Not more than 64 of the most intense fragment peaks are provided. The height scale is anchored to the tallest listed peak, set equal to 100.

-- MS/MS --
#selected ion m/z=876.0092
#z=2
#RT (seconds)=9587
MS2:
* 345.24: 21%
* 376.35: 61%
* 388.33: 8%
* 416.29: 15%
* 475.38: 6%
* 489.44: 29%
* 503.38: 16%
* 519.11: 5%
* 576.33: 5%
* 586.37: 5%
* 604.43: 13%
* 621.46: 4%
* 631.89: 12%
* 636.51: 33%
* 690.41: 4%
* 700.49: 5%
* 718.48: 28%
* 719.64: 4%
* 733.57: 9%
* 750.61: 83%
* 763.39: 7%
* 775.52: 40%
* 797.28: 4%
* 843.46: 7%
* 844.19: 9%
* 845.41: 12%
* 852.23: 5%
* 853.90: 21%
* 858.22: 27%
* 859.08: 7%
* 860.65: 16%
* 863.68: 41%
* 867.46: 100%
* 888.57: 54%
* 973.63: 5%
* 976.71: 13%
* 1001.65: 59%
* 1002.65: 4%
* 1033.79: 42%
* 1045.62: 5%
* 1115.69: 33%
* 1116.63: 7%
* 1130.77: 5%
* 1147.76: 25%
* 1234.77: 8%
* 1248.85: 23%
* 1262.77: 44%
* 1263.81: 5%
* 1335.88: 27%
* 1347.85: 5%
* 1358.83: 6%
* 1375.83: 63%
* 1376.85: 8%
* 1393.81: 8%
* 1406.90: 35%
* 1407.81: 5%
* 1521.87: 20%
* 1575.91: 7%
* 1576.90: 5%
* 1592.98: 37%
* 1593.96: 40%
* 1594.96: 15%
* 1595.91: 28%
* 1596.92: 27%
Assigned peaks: y1 = 376.35, y2 = 489.44, y3 = 636.51, y4 = 750.61, y5 = 863.68, y6 = 976.71, y7 = 1033.79, y8 = 1147.76, y9 = 1248.85, y10 = 1335.88, y11 = 1406.90, b1 = 345.24, b2 = 416.29, b3 = 503.38, b4 = 604.43, b5 = 718.48, b6 = 775.52, b7 = 888.57, b8 = 1001.65, b9 = 1115.69, b10 = 1262.77, b11 = 1375.83, y4-NH3 = 733.57, y8-NH3 = 1130.77, b4-H2O = 586.37, b5-H2O = 700.49, b11-NH3 = 1358.83, a2 = 388.33, a3 = 475.38, a4 = 576.33, a5 = 690.41, a7 = 860.65, a8 = 973.63, a10 = 1234.77, a11 = 1347.85, p-H2O²⁺ = 867.46, b5 13C = 719.64, b8 13C = 1002.65, b9 13C = 1116.63, b10 13C = 1263.81, b11 13C = 1376.85, y11 13C = 1407.81
Candidate sequences: {"[TMT6plex]-DASTNGLINFIK[TMT6plex]": "99%"}
Modified residues: a TMT 6/10/11-plex tag on the N-terminus and a TMT 6/10/11-plex tag on K12; Chemical formula: C73[13C]8H133N17[15N]2O23; Monoisotopic mass: 1750.0031 Da; Precursor mass error: +0.4 ppm; Matched intensity: 76%; Bonds covered: 11 of 11; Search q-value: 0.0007; Source protein: Glucose-6-phosphate isomerase (GPI, P06744); Location: 539-550; Organism: Homo sapiens; Measured neutral mass: 1750.004 Da; Peptide ends: one end was not made by the enzyme; Stretches of unproven order: none

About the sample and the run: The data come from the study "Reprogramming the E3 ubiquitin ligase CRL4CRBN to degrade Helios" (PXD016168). Biological source: Homo sapiens. Sample conditions: run type: fraction series; strain: Jurkat; material: cells; health: T-cell acute lymphoblastic leukemia cell line; time: 4 hours; tmt channels: vehicle (DMSO) x3, ALV1 1 µM, ALV2 1 µM; fraction: 16. Digestion of the proteins employed trypsin. Instrument: Orbitrap Fusion Lumos (fragmentation by CID). MS2 resolution: low (0.5 m/z tolerance).